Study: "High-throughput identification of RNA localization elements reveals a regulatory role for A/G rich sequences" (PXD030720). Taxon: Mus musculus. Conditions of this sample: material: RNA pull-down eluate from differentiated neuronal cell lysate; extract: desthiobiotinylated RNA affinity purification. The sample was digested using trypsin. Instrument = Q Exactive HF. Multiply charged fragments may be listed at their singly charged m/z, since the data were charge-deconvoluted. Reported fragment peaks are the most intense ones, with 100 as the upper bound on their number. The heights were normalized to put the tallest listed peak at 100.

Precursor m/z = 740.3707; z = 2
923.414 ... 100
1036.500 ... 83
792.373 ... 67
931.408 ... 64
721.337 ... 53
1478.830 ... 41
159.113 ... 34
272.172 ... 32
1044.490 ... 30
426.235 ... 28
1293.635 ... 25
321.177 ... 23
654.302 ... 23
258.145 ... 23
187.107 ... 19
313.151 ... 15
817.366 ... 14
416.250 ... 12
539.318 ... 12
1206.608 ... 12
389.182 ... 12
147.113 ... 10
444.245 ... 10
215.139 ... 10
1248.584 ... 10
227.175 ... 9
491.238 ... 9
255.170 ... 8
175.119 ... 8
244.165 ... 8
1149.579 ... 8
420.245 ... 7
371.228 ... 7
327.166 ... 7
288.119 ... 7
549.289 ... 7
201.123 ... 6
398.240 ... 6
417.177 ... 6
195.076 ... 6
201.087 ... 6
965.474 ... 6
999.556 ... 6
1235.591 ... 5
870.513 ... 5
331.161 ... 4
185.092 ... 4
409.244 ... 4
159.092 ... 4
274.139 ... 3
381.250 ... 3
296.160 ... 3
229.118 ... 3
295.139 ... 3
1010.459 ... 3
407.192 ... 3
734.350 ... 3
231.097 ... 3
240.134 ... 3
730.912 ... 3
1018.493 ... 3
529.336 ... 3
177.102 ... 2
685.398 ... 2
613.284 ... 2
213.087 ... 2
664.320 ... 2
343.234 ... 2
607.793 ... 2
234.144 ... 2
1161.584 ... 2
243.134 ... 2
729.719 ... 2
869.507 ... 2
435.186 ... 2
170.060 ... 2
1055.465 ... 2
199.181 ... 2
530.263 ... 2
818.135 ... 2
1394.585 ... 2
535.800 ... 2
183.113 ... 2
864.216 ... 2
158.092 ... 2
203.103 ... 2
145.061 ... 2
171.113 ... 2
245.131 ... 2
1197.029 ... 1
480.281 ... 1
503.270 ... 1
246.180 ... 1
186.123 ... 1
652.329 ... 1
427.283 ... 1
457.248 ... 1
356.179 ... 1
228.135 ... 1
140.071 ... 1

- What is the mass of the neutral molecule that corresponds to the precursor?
  From (m/z − 1.00728) × 2 we get 1478.727 Da.

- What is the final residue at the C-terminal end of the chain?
  K, lysine.

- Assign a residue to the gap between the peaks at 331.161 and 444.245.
  The gap comes to 113.084. The residue that fits is leucine or isoleucine (L/I), residue mass 113.084.

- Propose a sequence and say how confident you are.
  SVSGLLMAGDEVSSK
ID confidence: 99%
Competing matches: nothing close

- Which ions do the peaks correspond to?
  145.061 is SG internal | 147.113 is y1 | 159.113 is a2 | 171.113 is GL internal | 187.107 is b2 | 199.181 is LL-CO internal | 201.123 is EV-CO internal | 227.175 is LL internal | 229.118 is EV internal | 234.144 is y2 | 240.134 is SGL-H2O internal | 245.131 is LM internal | 258.145 is SGL internal | 274.139 is b3 | 313.151 is b4-H2O | 321.177 is y3 | 331.161 is b4 | 371.228 is SGLL internal | 416.250 is a5 | 420.245 is y4 | 426.235 is b5-H2O | 444.245 is b5 | 539.318 is b6-H2O | 549.289 is y5 | 664.320 is y6 | 721.337 is y7 | 792.373 is y8 | 923.414 is y9 | 1018.493 is y10-H2O | 1036.500 is y10 | 1149.579 is y11 | 1206.608 is y12 | 1293.635 is y13

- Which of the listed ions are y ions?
  y1, y2, y3, y4, y5, y6, y7, y8, y9, y10, y11, y12 and y13.

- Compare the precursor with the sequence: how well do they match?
  Theoretical m/z = 740.3716, thus error = -1.2 ppm.

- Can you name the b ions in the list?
  b2, b3, b4 and b5.

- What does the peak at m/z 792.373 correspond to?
  m/z 792.373: y8, the last 8 residues (AGDEVSSK), charge 1+.